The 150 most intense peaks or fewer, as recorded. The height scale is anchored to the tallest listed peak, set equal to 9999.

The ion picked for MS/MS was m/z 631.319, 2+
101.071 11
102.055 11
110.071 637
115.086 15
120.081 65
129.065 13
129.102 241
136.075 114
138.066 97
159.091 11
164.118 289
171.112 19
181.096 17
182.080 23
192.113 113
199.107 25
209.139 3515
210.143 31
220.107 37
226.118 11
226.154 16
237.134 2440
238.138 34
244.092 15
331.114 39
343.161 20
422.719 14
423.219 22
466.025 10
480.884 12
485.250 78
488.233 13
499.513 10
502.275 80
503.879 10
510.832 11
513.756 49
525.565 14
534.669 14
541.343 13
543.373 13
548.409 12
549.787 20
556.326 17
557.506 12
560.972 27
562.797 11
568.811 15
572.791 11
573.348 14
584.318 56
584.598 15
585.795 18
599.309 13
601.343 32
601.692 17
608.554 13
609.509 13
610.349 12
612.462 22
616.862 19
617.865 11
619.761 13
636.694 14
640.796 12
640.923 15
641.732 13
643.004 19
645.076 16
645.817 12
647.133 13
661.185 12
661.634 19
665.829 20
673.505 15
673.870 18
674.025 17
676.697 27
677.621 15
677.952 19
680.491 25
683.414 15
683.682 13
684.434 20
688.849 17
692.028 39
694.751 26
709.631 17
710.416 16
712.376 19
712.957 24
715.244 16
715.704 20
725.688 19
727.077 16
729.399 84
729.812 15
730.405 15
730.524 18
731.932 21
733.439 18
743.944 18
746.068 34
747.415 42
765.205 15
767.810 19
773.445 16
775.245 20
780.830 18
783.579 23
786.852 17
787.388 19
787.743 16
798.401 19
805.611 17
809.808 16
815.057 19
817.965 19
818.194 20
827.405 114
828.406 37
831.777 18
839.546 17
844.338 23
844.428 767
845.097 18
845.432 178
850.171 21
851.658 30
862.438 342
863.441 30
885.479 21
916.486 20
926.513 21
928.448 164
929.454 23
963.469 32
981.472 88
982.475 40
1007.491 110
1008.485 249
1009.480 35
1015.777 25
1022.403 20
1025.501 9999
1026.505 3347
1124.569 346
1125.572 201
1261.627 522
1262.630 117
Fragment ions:
182.080,y1
827.405,y6
928.448,y7
1025.501,y8
1124.569,y9
237.134,b2
1007.491,y8-H2O
209.139,a2
1261.627,prec
171.112,int. PT-CO
181.096,int. PT-H2O
199.107,int. PT
244.092,int. QD
343.161,int. VQD
502.275,int. PTFR
601.343,int. PTFRV
729.399,int. PTFRVQ
101.071,immonium Q
110.071,immonium H
120.081,immonium F
136.075,immonium Y
210.143,a2 isotope
238.138,b2 isotope
730.405,int. PTFRVQ isotope
828.406,y6 isotope
929.454,y7 isotope
1026.505,y8 isotope
1125.572,y9 isotope
1262.630,prec isotope
Call: HVPTFRVQDY (confidence 0.90)
Modified residues: none
Calculated monoisotopic mass: 1260.6251 Da
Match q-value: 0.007
Source protein: Sestrin-1 (SESN1, Q9Y6P5)
Protein positions: 345-354
Order taken from the database: F5-D9

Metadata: Recorded for this sample: organism: Homo sapiens infected with Mycobacterium bovis BCG; strain: THP-1; material: macrophage-like cells (PMA-differentiated); treatment: infection with BCG-GFP; extract: HLA class I-bound peptides (W6/32 immunoprecipitation); fraction: pooled even HPLC fractions. The peptides went into the measurement without being digested by a protease. Instrument = Orbitrap Fusion Lumos.